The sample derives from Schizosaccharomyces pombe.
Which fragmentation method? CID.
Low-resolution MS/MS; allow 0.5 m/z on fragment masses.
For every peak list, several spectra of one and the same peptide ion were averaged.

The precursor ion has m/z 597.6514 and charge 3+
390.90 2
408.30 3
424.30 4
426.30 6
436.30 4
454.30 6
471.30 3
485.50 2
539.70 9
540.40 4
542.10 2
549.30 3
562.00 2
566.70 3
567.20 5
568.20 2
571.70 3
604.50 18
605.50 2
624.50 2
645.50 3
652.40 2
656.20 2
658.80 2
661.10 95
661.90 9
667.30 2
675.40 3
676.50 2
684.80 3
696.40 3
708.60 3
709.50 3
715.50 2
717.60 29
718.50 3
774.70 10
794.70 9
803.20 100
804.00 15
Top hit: GEGNLLEQVARTVYNK, near certain
Modifications: none; Explained intensity: 69%; Backbone bonds with an ion: 7 of 15
Peak labels:
- 424.30: y3
- 471.30: b5
- 539.70: y9++
- 604.50: y10++
- 661.10: y11++
- 717.60: y12++
- 774.70: y13++
- 803.20: y14++